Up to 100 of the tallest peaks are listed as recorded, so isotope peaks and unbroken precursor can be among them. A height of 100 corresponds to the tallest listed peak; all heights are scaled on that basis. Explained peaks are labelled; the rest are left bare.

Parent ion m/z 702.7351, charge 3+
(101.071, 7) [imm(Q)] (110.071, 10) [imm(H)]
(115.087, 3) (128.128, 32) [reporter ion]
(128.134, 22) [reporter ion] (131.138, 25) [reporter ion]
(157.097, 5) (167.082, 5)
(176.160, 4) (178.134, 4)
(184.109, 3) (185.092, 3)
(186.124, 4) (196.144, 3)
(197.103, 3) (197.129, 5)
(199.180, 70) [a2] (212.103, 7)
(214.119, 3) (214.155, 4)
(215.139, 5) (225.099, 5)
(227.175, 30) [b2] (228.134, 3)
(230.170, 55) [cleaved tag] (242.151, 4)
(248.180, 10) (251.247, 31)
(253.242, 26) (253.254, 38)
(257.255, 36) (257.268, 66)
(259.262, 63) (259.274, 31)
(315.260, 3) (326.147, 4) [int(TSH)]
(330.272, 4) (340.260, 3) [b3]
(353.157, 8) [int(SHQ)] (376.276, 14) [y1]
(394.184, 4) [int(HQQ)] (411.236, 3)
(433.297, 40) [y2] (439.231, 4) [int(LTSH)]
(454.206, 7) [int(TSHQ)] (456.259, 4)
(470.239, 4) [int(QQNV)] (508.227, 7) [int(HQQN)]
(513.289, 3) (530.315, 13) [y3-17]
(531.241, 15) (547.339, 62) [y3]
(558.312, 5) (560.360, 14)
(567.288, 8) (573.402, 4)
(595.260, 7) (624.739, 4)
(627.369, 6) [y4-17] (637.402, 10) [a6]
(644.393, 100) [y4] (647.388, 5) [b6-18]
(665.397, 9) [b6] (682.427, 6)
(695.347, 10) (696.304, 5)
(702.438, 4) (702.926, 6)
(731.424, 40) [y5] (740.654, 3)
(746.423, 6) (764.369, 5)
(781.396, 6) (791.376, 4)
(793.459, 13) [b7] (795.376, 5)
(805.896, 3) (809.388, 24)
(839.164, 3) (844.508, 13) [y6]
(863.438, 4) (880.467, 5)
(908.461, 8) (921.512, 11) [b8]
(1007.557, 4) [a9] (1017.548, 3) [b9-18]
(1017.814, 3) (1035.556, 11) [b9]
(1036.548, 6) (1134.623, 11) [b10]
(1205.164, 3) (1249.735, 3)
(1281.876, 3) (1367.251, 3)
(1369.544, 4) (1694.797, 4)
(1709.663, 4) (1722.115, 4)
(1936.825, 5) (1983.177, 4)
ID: LILTSHQQNVQLSPNGK[+229.1629] (confidence 99%)
Modified residues: a TMT 6/10/11-plex tag on K17; Formula: C89[13C]4H157N26[15N]O28; Calculated mass: 2105.1796 Da; Bond coverage: 13 of 16; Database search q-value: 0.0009; Residues the ladder does not order: T4-H6

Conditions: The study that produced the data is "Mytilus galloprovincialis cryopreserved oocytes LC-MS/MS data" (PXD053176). Species of origin: Mytilus galloprovincialis. Protease: trypsin. Tandem mass spectra were obtained on LTQ Orbitrap Elite.